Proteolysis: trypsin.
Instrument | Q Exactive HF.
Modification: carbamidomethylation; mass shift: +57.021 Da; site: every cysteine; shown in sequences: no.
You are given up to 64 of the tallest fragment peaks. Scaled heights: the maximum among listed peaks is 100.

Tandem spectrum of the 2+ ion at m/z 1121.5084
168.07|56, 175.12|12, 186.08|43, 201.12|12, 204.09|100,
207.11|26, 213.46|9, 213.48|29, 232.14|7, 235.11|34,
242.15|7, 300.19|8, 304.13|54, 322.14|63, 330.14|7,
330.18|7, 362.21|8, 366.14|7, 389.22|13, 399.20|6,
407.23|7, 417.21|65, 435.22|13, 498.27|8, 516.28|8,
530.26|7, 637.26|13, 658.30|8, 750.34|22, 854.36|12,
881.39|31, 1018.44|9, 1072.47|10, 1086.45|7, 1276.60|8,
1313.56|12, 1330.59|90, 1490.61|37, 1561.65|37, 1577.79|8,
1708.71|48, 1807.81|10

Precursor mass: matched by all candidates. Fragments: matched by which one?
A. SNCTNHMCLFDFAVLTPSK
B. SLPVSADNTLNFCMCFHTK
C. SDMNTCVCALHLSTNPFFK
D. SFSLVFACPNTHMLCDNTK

Answer: D

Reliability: 99%
Fragment assignments: 201.12 [int. SL], 207.11 [a2], 235.11 [b2], 300.19 [int. SLV], 304.13 [b3-H2O], 322.14 [b3], 362.21 [y3], 407.23 [a4], 417.21 [b4-H2O], 435.22 [b4], 516.28 [b5-H2O], 637.26 [y5], 750.34 [y6], 881.39 [y7], 1018.44 [y8], 1313.56 [y11-NH3], 1330.59 [y11], 1490.61 [y12], 1561.65 [y13], 1708.71 [y14], 1807.81 [y15]